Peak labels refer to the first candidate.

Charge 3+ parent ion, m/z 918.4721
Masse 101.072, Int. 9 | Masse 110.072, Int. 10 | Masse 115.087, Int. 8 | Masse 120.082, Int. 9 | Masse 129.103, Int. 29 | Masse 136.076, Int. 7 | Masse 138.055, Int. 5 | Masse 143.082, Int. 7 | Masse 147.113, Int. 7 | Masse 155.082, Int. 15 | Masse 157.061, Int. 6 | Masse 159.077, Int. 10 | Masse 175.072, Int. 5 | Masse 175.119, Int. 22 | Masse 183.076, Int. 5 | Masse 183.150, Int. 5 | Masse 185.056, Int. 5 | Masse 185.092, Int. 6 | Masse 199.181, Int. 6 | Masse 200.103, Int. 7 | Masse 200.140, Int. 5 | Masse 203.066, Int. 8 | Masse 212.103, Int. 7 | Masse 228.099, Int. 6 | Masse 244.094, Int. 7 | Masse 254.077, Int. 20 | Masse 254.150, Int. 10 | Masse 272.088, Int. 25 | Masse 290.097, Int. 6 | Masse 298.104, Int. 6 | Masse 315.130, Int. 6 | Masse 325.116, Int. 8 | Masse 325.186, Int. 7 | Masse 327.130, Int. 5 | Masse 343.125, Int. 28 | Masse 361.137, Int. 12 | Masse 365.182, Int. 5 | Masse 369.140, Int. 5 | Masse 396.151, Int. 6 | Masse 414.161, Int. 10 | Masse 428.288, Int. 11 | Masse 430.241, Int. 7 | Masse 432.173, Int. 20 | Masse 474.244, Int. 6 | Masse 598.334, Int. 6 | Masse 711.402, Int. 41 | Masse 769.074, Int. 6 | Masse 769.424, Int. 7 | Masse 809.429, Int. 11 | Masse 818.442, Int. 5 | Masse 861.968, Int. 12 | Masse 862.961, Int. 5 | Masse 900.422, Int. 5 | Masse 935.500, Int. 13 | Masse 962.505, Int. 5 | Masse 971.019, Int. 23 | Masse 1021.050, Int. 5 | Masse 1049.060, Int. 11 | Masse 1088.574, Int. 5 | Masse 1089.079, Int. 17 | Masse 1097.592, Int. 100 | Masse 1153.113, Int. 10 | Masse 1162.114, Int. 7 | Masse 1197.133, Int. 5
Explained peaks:
175.12 → y1
430.24 → y4
598.33 → y6
809.43 → y8
711.40 → y13++
818.44 → y15++
861.97 → y16++
935.50 → y17++
971.02 → y18++
1049.06 → y20++
1097.59 → y21++
1197.13 → y23++
203.07 → b2
290.10 → b3
361.14 → b4
432.17 → b5
962.51 → y18-NH3++
1088.57 → y21-H2O++
1089.08 → y21-NH3++
1153.11 → y22-NH3++
185.06 → b2-H2O
272.09 → b3-H2O
343.13 → b4-H2O
414.16 → b5-H2O
175.07 → a2
115.09 → int AA-CO
143.08 → int AA
155.08 → int PG
159.08 → int SA
200.10 → int AQ
212.10 → int PN
254.15 → int PGV
325.19 → int PGVA
101.07 → imm Q
120.08 → imm F
Possible peptides:
#1 DSSAAQPGVAFSVDNTIKRPNPAPGTR - 99%
Modified residues: none | Calculated mass: 2752.3893 Da

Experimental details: The sample is from Homo sapiens. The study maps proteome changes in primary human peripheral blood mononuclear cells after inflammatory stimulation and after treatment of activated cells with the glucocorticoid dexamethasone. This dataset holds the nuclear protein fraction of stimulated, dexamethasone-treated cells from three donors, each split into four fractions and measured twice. Sample details: material: peripheral blood mononuclear cells; treatment: inflammatory stimulation plus dexamethasone; extract: nuclear proteins; method: Q Exactive LC-MS/MS. Proteolysis was carried out with trypsin. Acquired with HCD fragmentation.